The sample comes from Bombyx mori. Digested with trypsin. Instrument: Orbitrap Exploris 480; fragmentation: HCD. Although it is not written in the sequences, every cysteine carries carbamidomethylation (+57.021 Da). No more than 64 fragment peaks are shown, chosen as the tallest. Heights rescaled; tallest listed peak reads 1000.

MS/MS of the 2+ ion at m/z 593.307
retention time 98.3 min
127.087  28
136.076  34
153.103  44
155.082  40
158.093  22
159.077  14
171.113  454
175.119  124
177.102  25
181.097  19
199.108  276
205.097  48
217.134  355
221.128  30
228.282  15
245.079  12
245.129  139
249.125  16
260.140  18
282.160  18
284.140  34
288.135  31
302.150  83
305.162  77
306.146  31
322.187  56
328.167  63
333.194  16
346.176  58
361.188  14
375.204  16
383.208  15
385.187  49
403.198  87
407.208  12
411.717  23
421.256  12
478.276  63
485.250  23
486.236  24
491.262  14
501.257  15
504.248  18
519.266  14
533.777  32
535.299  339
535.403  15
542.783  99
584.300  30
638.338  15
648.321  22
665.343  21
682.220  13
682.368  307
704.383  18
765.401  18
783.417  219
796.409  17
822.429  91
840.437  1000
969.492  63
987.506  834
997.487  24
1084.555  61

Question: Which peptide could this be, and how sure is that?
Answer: TPFGTFGGVFR
Confidence: very high, 99%
Other contenders: none found

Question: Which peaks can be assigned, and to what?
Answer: 158.093 y1-NH3, 159.077 internal-GT, 171.113 a2, 175.119 y1, 177.102 internal-FG-CO, 181.097 b2-H2O, 199.108 b2, 205.097 internal-FG, 217.134 internal-PF-CO, 221.128 internal-TF-CO, 245.129 internal-PF, 249.125 internal-TF, 288.135 internal-FGT-H2O, 302.150 internal-PFG, 305.162 y2-NH3, 306.146 internal-FGT, 322.187 y2, 328.167 b3-H2O, 346.176 b3, 361.188 internal-FGGV, 375.204 a4, 383.208 y7-H2O²⁺, 385.187 b4-H2O, 403.198 b4, 411.717 y8-H2O²⁺, 421.256 y3, 478.276 y4, 485.250 y9-H2O²⁺, 486.236 b5-H2O, 504.248 b5, 533.777 y10-H2O²⁺, 535.299 y5, 542.783 y10²⁺, 584.300 parent-H2O²⁺, 665.343 y6-NH3, 682.368 y6, 765.401 y7-H2O, 783.417 y7, 822.429 y8-H2O, 840.437 y8, 969.492 y9-H2O, 987.506 y9, 1084.555 y10

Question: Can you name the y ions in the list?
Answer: y1, y2, y3, y4, y5, y6, y7, y8, y9 and y10.

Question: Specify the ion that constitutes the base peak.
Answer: m/z: 840.437 | Ion: y8 | Description: the last 8 residues (GTFGGVFR), charge 1+